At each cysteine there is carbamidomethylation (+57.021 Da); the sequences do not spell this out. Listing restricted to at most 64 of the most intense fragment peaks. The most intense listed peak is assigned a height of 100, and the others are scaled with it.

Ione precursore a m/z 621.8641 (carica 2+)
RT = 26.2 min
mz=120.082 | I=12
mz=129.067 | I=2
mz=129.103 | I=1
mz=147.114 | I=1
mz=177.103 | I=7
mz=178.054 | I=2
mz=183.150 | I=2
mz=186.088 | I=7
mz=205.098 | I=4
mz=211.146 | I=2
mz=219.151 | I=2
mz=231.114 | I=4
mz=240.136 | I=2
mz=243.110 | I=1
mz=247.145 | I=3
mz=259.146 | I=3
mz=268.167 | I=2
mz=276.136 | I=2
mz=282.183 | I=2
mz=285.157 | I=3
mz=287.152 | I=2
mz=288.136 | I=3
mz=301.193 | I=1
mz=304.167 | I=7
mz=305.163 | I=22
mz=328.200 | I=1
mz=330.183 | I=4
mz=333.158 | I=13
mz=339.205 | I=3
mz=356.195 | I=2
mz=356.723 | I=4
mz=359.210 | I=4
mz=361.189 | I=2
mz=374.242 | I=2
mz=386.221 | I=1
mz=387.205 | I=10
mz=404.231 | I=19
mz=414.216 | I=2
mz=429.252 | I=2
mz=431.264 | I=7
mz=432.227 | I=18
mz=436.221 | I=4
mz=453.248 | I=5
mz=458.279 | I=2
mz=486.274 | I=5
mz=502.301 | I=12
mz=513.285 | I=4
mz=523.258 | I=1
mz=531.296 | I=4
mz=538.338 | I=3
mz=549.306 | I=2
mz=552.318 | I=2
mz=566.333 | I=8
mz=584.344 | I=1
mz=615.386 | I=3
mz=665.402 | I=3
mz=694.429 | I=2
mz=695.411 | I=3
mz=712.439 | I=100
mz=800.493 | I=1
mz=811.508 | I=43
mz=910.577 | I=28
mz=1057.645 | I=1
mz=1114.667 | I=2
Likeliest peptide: GAGFVVPIAGNIK
Match confidence: very strong, 99%
Modified residues: none
Chemical formula: C58H95N15O15
Protein's organism: Kuenenia stuttgartiensis
Neutral mass: 1241.714 Da
Stretches of unproven order: G1-A2, N11-I12
Assignments: 120.08 = Imm-F; 129.07 = b2; 129.10 = y1-H2O; 147.11 = y1; 177.10 = GF-CO internal; 183.15 = PI-CO internal; 186.09 = b3; 205.10 = GF internal; 211.15 = PI internal; 219.15 = FV-CO internal; 243.11 = AGN internal; 247.15 = FV internal; 276.14 = AGF internal; 282.18 = PIA internal; 285.16 = GNI internal; 304.17 = GFV internal; 305.16 = a4; 333.16 = b4; 339.21 = PIAG internal; 356.20 = IAGN internal; 356.72 = y7^2; 374.24 = y3; 404.23 = a5; 414.22 = b5-H2O; 431.26 = y4; 432.23 = b5; 453.25 = PIAGN internal; 502.30 = y5; 513.29 = b6-H2O; 531.30 = b6; 566.33 = PIAGNI internal; 615.39 = y6; 695.41 = y7-NH3; 712.44 = y7; 811.51 = y8; 910.58 = y9; 1057.65 = y10; 1114.67 = y11

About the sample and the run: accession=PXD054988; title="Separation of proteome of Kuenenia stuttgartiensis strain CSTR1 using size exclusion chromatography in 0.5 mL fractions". Taxonomy: Candidatus Kuenenia stuttgartensis. Conditions of this sample: run type: fraction series; strain: CSTR1; material: cell extract; extract: size exclusion fraction F18 (0.5 mL); fraction: F18. Cleaved with trypsin. MS instrument: Orbitrap Fusion | fragmentation: HCD.